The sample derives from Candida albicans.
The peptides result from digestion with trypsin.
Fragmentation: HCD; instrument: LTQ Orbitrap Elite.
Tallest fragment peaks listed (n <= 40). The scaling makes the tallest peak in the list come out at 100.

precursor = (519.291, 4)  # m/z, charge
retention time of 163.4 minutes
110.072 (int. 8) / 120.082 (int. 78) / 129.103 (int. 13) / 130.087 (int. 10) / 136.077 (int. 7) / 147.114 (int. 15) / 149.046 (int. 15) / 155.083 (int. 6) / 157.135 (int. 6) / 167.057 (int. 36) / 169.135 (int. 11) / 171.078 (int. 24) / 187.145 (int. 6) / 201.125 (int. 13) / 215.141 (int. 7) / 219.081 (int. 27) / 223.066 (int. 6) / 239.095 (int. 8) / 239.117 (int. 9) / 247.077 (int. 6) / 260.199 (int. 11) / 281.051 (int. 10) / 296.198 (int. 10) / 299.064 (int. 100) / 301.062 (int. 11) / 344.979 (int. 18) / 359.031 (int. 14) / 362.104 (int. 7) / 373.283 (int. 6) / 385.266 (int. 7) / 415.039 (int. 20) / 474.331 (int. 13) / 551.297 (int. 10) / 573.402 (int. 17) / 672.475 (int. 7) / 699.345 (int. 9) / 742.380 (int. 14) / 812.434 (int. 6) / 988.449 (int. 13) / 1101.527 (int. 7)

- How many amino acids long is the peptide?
  A total of 18 residues.

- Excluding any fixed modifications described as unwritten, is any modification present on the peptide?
  None.

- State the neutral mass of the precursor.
  Using (m/z − 1.00728) × 4, the mass is 2073.135 Da.

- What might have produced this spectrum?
    DMDIVREEIFGPVVTLIK - confident

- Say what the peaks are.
  120.082 immonium F; 129.103 y(1)-H2O; 130.087 y(1)-NH3; 147.114 y(1); 187.145 y(3)²⁺; 219.081 a(2); 247.077 b(2); 260.199 y(2); 296.198 int(PVV); 362.104 b(3); 373.283 y(3); 385.266 y(7)²⁺; 474.331 y(4); 573.402 y(5); 672.475 y(6); 742.380 b(13)-H2O²⁺; 988.449 b(8); 1101.527 b(9)

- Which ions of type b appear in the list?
  b2, b3, b8 and b9.

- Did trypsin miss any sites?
  The number of missed sites is 1: after R6.